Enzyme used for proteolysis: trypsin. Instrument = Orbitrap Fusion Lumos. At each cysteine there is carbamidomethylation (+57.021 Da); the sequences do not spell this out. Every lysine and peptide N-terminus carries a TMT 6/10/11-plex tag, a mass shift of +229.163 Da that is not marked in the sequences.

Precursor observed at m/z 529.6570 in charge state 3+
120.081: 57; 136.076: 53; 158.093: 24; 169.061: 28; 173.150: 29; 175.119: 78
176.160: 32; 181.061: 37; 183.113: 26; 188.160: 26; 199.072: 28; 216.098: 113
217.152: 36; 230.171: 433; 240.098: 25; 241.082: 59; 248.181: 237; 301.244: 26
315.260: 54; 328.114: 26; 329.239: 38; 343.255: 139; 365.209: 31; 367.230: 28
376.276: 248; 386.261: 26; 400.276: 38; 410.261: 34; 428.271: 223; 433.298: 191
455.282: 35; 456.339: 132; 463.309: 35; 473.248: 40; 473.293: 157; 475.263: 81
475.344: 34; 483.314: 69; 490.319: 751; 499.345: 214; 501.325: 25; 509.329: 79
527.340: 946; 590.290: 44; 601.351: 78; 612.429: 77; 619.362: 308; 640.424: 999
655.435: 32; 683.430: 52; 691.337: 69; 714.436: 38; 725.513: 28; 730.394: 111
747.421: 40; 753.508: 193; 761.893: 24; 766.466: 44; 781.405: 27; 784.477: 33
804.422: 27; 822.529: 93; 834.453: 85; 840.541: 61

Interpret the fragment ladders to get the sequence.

The precursor appears at m/z 529.6570 with charge 3+; its neutral mass is 1585.949 Da.

Here is the y series, read from the C-terminus and starting from water plus a proton (19.018):
y1 376.276: +357.258 = K(+229.16)
y2 433.298: +57.022 = G
y3 490.319: +57.021 = G
y4 619.362: +129.043 = E
y5 747.421: +128.059 = Q
y6 834.453: +87.032 = S
MH+ exceeds the last y ion by 752.50, corresponding to residues not identified by this step

Reading the b ions from the N-terminus, with a proton (1.007) as the start:
b2 428.271: +427.264 = possibly P + T, after taking off the terminal +229.16
b3 527.340: +99.069 = V
b4 640.424: +113.084 = L/I
b5 753.508: +113.084 = L/I
b6 840.541: +87.033 = S

The steps fix [gap 427.264]VLLSQEGGK, where a mass stands for residues that they leave open. Mass does not tell L from I, so L stands for either.

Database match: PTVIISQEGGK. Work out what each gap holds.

- [+229.1629]-PT: calculated 427.263, observed 427.264
Whole peptide: calculated 1585.945 Da, measured 1585.949.

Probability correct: 99%
Fragment ions:
- b4, 640.424
- b3, 527.340
- y3, 490.319
- whole tag, 230.171
- y4, 619.362
- y1, 376.276
- b2, 428.271
- a3, 499.345
- b5, 753.508
- y2, 433.298
- y3-NH3, 473.293
- internal-SQ, 216.098
- y5-NH3, 730.394
- b6-H2O, 822.529
- y6, 834.453
- b3-H2O, 509.329
- y4-H2O, 601.351
- a4, 612.429
- b6, 840.541
- y5, 747.421
- a2, 400.276
- y2++, 217.152
- b2-H2O, 410.261
- y5-H2O++, 365.209
- a5, 725.513